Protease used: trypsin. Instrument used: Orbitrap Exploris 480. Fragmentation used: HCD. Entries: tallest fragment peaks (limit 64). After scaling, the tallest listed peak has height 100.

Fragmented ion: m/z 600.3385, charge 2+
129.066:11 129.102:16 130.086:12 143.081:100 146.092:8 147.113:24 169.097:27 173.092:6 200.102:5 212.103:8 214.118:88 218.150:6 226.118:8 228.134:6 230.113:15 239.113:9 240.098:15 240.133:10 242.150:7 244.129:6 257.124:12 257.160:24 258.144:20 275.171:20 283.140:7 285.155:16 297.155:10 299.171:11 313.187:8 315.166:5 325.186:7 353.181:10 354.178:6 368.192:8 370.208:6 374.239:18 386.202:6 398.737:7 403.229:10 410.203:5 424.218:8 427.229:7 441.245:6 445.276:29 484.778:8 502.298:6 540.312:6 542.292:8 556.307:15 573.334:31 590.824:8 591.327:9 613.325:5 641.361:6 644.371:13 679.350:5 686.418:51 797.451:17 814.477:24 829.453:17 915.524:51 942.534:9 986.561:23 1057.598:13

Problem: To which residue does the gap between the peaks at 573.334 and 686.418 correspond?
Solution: That is a gap of 113.084, so it matches leucine or isoleucine (L/I) (residue mass 113.084).

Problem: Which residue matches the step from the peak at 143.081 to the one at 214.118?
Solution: The two peaks differ by 71.037; this matches alanine (A), residue mass 71.037.

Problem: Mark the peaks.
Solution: 147.113 (y1); 275.171 (y2); 374.239 (y3); 445.276 (y4); 573.334 (y5); 686.418 (y6); 814.477 (y7); 915.524 (y8); 986.561 (y9); 1057.598 (y10); 143.081 (b2); 214.118 (b3); 285.155 (b4); 386.202 (b5); 129.102 (y1-H2O); 130.086 (y1-NH3); 257.160 (y2-H2O); 258.144 (y2-NH3); 556.307 (y5-NH3); 797.451 (y7-NH3); 484.778 (y9-H2O++); 368.192 (b5-H2O); 173.092 (int AT); 200.102 (int QA); 212.103 (int TQ-H2O); 226.118 (int AAT-H2O); 228.134 (int VQ); 230.113 (int TQ); 242.150 (int QL); 244.129 (int AAT); 299.171 (int QAV); 313.187 (int LQA); 315.166 (int AAAT); 441.245 (int QLQA)

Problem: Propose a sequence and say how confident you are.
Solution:
* AAAATQLQAVQK (confidence 99%)
Likely also present: QQIGQAAVNAAK, charge 2, m/z 599.83; its peaks: 218.150 (y2); 257.124 (b2); 370.208 (b3); 403.229 (y4); 427.229 (b4); 502.298 (y5); 644.371 (y7); 829.453 (y9); 942.534 (y10)